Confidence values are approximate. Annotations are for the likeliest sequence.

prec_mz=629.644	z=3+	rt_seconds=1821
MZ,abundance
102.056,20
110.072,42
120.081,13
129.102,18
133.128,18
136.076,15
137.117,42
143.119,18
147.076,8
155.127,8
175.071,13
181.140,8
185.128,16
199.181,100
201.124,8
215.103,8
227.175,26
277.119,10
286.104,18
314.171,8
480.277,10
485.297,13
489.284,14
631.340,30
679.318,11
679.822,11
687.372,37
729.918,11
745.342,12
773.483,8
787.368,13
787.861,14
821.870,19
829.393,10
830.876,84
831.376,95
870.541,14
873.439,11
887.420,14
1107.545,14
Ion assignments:
745.342,y7
873.439,y8
1107.545,y10
679.318,y12++
787.368,y14++
830.876,y15++
887.420,y16++
227.175,b2
679.822,b12++
129.102,y1-H2O
821.870,y15-H2O++
199.181,a2
147.076,internal SS-CO
175.071,internal SS
201.124,internal IS
102.056,immonium E
110.072,immonium H
120.081,immonium F
136.076,immonium Y
831.376,y15++ isotope
Match: IISSESYSFKDTSTGHK
Probability: 99%
Chemical formula: C82H127N21O30; Theoretical neutral mass: 1885.9058 Da; Share of listed intensity explained: 63%; Protein: DNA-dependent protein kinase catalytic subunit (PRKDC, P78527); Protein positions: 3534-3550; Protein's organism: Homo sapiens

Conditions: Material from Homo sapiens was analysed. Recorded for this sample: extract: whole proteome; method: triplex SILAC (light/medium/heavy), basic reversed-phase fractionation, Q Exactive; silac mix: light DMSO, medium lenalidomide 1 uM, heavy lenalidomide 10 uM; fraction: 07. Fragmentation = HCD.